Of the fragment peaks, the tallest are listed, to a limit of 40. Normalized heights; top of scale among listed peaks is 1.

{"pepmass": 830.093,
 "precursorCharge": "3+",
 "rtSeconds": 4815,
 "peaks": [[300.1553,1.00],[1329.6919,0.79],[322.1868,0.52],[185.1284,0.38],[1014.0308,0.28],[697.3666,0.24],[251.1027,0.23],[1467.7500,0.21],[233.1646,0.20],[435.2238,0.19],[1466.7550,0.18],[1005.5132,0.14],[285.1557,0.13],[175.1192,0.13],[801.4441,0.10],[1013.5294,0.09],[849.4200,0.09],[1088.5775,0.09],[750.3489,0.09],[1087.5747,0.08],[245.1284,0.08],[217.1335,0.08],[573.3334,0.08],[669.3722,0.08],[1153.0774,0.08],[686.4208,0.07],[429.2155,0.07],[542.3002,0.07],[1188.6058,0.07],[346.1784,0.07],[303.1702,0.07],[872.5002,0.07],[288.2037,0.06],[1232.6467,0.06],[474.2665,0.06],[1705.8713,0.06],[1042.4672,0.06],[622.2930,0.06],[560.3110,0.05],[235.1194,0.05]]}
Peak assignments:
m/z 300.1553: b(3)
m/z 1329.6919: y(12)
m/z 322.1868: y(2)
m/z 185.1284: b(2)
m/z 697.3666: int PFTTLH
m/z 1467.7500: y(13) M+1
m/z 1466.7550: y(13)
m/z 1005.5132: y(9)
m/z 285.1557: int NLG
m/z 175.1192: y(1)
m/z 1013.5294: y(18)^2
m/z 849.4200: y(7)
m/z 750.3489: y(6)
m/z 245.1284: int PF
m/z 217.1335: int PF-CO
m/z 346.1784: int PFT
m/z 1232.6467: y(11)
m/z 622.2930: y(5)
m/z 560.3110: int PFTTL
m/z 235.1194: int HP
Top hit: IADYPFTTLHPNLGVVQQGDFR
Est. probability: 99%
Other possibilities: none in contention
Modifications: none
Elemental formula: C114H170N30O33
Monoisotopic mass: 2487.2547 Da
Bonds covered: 12 of 21
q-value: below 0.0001
Observed mass: 2487.257 Da
Order taken from the database: I1-A2, P5-L9, N12-L13, G14-V15, Q18-D20
Probably co-isolated: LFPEQTDHYAVVNTADLVEAVR, charge 3, m/z 829.76; its peaks: y(4) 474.2665, y(5) 573.3334, y(6) 686.4208, y(7) 801.4441, y(10) 1087.5747

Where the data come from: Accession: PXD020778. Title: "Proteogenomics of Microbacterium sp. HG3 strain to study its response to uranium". Sample organism: Microbacterium sp. Conditions of this sample: strain: HG3. The digest was prepared with trypsin. Instrument | Q Exactive HF.